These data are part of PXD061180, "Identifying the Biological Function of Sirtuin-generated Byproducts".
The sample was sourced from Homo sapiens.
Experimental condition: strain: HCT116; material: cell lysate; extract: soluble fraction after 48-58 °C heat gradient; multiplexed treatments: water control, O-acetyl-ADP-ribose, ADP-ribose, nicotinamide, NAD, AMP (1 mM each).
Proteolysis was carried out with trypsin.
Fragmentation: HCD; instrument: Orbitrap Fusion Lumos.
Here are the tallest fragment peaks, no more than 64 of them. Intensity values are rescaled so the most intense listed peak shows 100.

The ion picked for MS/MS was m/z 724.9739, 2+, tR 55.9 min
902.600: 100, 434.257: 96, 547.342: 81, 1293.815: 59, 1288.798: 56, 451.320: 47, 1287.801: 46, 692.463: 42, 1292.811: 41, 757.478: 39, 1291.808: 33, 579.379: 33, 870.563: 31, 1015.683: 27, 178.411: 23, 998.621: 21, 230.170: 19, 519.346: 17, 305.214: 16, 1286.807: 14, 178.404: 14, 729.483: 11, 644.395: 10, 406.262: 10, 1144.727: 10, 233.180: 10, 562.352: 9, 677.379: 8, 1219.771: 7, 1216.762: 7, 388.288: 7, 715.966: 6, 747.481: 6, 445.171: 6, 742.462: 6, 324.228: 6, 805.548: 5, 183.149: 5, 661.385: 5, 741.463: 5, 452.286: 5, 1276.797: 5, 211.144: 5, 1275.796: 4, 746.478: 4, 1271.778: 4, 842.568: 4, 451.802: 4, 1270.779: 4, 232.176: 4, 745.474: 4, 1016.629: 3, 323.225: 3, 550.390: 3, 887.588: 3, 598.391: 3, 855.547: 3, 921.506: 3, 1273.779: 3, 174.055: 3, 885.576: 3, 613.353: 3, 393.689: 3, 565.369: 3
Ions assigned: {"451.320": "y1", "579.379": "y2", "692.463": "y3", "805.548": "y4", "902.600": "y5", "451.802": "y5 2+", "1015.683": "y6", "434.257": "b1", "547.342": "b2", "644.395": "b3", "757.478": "b4", "870.563": "b5", "998.621": "b6", "562.352": "y2-NH3", "885.576": "y5-NH3", "406.262": "a1", "519.346": "a2", "729.483": "a4", "842.568": "a5", "715.966": "precursor-H2O 2+", "183.149": "int(LP-CO)", "211.144": "int(LP)", "324.228": "int(LPI)", "452.286": "int(PILQ)", "305.214": "whole tag"}
Shortlist:
#1 [TMTpro]-ELPILQK[TMTpro], almost certain
Mods: a TMTpro tag on the N-terminus and a TMTpro tag on K7
Theoretical neutral mass: 1447.9259 Da
Error: +5.0 ppm
Matched intensity: 59%
From protein: Bridge-like lipid transfer protein family member 3A (BLTP3A, Q6BDS2)
Measured neutral mass: 1447.933 Da
Order not fixed by the main ion series: none